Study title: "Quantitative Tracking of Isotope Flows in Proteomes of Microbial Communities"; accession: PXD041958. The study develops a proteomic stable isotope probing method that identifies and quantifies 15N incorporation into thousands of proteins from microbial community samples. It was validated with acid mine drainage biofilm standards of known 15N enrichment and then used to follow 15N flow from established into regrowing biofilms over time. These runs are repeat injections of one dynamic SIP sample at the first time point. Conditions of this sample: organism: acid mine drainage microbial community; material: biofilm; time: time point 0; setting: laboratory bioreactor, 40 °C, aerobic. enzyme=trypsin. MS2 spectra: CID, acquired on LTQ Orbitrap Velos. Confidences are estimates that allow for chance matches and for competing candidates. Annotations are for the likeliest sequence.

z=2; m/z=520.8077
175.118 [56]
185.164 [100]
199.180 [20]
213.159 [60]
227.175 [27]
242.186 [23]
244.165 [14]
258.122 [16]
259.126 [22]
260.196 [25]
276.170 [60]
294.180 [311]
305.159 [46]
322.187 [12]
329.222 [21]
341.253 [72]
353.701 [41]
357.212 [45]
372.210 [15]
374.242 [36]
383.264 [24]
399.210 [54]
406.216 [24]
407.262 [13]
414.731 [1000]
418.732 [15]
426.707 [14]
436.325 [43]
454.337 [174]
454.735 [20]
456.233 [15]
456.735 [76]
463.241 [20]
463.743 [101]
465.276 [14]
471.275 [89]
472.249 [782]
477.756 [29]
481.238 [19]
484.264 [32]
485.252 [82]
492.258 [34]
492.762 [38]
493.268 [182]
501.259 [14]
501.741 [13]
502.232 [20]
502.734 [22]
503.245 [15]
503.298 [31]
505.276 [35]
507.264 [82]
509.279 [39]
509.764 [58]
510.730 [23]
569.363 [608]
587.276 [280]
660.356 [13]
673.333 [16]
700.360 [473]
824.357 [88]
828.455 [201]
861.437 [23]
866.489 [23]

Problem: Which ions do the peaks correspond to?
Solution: 414.73 y7++; 472.25 y4; 569.36 b5; 700.36 y6; 587.28 y5; 828.46 y7; 454.34 b4; 185.16 a2; 471.28 y8++; 341.25 b3; 213.16 b2; 175.12 y1; 357.21 internal KLD; 436.33 b4-H2O; 406.22 y7-NH3++; 866.49 b8; 242.19 internal IK

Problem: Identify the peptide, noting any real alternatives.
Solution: VIKLDPAER
Match confidence: 99%

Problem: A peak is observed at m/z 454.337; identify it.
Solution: The annotation at m/z 454.337 is b4, which stands for the first 4 residues (VIKL), charge 1+.